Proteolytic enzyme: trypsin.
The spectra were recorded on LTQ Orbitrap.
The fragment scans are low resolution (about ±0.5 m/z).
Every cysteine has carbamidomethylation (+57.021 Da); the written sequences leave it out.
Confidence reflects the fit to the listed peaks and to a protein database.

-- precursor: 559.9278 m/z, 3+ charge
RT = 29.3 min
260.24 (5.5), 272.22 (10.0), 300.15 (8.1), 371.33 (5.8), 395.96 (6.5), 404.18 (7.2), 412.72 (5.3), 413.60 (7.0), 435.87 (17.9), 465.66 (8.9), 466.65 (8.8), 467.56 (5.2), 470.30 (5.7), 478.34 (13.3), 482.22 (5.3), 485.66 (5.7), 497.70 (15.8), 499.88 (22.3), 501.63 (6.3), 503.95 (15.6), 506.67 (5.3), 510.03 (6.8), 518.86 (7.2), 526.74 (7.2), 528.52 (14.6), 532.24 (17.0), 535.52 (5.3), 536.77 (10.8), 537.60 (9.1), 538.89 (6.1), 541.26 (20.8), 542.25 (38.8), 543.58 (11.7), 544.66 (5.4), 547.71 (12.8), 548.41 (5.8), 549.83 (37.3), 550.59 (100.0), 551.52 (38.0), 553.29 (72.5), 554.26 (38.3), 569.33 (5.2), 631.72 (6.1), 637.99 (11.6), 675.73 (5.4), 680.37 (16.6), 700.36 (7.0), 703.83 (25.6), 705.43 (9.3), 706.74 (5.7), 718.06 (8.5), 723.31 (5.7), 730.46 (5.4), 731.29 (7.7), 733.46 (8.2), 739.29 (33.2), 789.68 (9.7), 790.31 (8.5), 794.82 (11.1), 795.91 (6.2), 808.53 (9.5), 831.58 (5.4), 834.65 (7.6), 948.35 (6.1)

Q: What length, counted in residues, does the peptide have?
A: Length: 13 residues.

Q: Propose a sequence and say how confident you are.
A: DRPPQEFQEFCPK
Chance of being right: 99%
Competing matches: -

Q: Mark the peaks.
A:
b2	272.22
y3	404.18
b7++	435.87
y7++	478.34
b8++	499.88
b10++	637.99
y5	680.37
y11++	703.83
b6-H2O	705.43
b11++	718.06
b6	723.31
y6	808.53

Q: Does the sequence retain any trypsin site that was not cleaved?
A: None present.

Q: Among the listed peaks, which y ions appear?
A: y3, y5, y6, y7 and y11.

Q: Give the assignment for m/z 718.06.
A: At m/z 718.06: b11++, corresponding to the first 11 residues (DRPPQEFQEFC), charge 2+.

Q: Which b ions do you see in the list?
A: b2, b6, b7, b8, b10 and b11.